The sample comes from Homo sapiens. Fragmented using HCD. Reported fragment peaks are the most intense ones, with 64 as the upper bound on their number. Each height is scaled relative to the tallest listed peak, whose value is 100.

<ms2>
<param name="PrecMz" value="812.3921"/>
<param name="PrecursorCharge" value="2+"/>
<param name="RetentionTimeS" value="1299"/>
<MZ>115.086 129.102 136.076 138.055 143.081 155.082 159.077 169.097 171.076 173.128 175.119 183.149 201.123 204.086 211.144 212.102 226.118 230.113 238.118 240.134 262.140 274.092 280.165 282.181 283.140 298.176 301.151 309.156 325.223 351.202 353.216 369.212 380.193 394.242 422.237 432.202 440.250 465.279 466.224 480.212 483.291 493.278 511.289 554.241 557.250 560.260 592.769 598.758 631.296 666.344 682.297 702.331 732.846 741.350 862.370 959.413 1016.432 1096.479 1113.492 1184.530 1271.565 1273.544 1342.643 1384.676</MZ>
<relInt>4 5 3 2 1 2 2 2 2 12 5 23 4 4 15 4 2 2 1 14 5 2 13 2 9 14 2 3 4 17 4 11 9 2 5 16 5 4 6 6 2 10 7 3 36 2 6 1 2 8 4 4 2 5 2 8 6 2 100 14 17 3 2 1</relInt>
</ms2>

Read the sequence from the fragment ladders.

The precursor at m/z 812.3921 with charge 2+ has a neutral mass of 1622.770 Da.

y-ion series, C-terminus onward, starting at 19.018 (water plus a proton):
y1 175.119: +156.101 = R
y3 432.202: +257.083 = tentatively C(+57.02) + P, or E + Q, order unknown
y4 560.260: +128.058 = Q
y5 631.296: +71.036 = A
y6 702.331: +71.035 = A
y7 862.370: +160.039 = C(+57.02)
y8 959.413: +97.043 = P
y9 1016.432: +57.019 = G
y10 1113.492: +97.060 = P
y11 1184.530: +71.038 = A
y12 1271.565: +87.035 = S
Whole peptide (MH+) minus the last y ion: 352.21 = an unread stretch

b series, read from the N-terminus, starting from a proton (1.007):
b2 143.081: +142.074 = perhaps A + A
b3 240.134: +97.053 = P
b4 353.216: +113.082 = L/I
b5 440.250: +87.034 = S
b6 511.289: +71.039 = A

These singly charged ions give only part of the sequence: [142.074]PLSAPGPC[Carbamidomethyl]AAQ[257.083]R. Leu and Ile weigh the same, so both are written L.

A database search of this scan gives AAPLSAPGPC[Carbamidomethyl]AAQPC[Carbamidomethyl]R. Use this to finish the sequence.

142.074: AA, 142.074 by calculation
257.083: PC[Carbamidomethyl], 257.083 by calculation
The whole peptide comes to 1622.766 Da, against 1622.770 measured.

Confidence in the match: 0.99
Peak labels: 115.09 (a2) | 143.08 (b2) | 155.08 (internal-PG) | 159.08 (internal-SA) | 169.10 (internal-AP) | 173.13 (internal-LS-CO) | 175.12 (y1) | 183.15 (internal-PL-CO) | 201.12 (internal-LS) | 211.14 (internal-PL) | 226.12 (internal-QP) | 240.13 (b3) | 280.17 (internal-PLS-H2O) | 282.18 (internal-APL) | 298.18 (internal-PLS) | 325.22 (a4) | 353.22 (b4) | 369.21 (internal-APLS) | 422.24 (b5-H2O) | 432.20 (y3) | 440.25 (b5) | 480.21 (y8^2) | 483.29 (a6) | 493.28 (b6-H2O) | 511.29 (b6) | 554.24 (internal-PGPC[Carbamidomethyl]AA) | 557.25 (y10^2) | 560.26 (y4) | 592.77 (y11^2) | 631.30 (y5) | 702.33 (y6) | 732.85 (y14-NH3^2) | 741.35 (y14^2) | 862.37 (y7) | 959.41 (y8) | 1016.43 (y9) | 1113.49 (y10) | 1184.53 (y11) | 1271.57 (y12)